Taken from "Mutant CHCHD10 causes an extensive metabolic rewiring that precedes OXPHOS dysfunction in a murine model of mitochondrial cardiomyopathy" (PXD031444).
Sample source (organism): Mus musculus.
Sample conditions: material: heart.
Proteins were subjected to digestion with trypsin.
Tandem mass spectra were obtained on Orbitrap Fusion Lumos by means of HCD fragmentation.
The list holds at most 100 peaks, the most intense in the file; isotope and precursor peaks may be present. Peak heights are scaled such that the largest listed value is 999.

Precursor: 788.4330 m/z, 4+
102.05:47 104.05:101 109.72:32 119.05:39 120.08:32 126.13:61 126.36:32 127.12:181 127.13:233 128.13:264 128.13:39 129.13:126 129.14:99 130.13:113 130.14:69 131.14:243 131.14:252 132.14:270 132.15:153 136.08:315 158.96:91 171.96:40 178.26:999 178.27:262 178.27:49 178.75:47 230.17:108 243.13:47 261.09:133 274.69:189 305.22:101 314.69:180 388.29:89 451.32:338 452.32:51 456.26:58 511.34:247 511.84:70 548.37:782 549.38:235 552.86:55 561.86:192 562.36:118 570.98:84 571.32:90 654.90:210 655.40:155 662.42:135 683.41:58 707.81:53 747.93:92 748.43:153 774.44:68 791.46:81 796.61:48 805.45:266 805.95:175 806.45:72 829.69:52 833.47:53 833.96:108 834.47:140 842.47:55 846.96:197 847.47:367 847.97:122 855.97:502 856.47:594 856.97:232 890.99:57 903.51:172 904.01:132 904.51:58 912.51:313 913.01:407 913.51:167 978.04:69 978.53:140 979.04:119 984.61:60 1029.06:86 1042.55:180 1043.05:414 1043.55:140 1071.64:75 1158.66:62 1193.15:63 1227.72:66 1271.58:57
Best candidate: [TMTpro]-NK[TMTpro]GITWGEDTLMEYLENPK[TMTpro]
Assignment confidence: near certain
Elemental formula: C123[13C]21H227N27[15N]6O42S
Bonds covered: 14 of 18
Species: Mus musculus
Order not shown by the fragments: N1-I4, Y14-L15
Annotation: 102.05 imm. E | 104.05 imm. M | 126.13 reporter ion | 127.12 reporter ion | 127.13 reporter ion | 128.13 reporter ion | 128.13 reporter ion | 129.13 reporter ion | 129.14 reporter ion | 130.13 reporter ion | 130.14 reporter ion | 131.14 reporter ion | 131.14 reporter ion | 132.14 reporter ion | 132.15 reporter ion | 136.08 imm. Y | 243.13 internal-LE | 261.09 internal-ME | 274.69 y2 2+ | 305.22 whole tag | 451.32 y1 | 452.32 y1 isotope | 511.34 b4 2+ | 511.84 b4 2+ isotope | 548.37 y2 | 549.38 y2 isotope | 561.86 b5 2+ | 562.36 b5 2+ isotope | 654.90 b6 2+ | 655.40 b6 2+ isotope | 662.42 y3 | 683.41 b7 2+ | 747.93 b8 2+ | 748.43 b8 2+ isotope | 774.44 y4-NH3 | 791.46 y4 | 805.45 b9 2+ | 805.95 b9 2+ isotope | 806.45 b9 2+ 2nd isotope | 846.96 b10-H2O 2+ | 847.47 b10-H2O 2+ isotope | 847.97 b10-H2O 2+ 2nd isotope | 855.97 b10 2+ | 856.47 b10 2+ isotope | 856.97 b10 2+ 2nd isotope | 903.51 b11-H2O 2+ | 904.01 b11-H2O 2+ isotope | 904.51 b11-H2O 2+ 2nd isotope | 912.51 b11 2+ | 913.01 b11 2+ isotope | 913.51 b11 2+ 2nd isotope | 978.04 b12 2+ | 978.53 b12 2+ isotope | 979.04 b12 2+ 2nd isotope | 1042.55 b13 2+ | 1043.05 b13 2+ isotope | 1043.55 b13 2+ 2nd isotope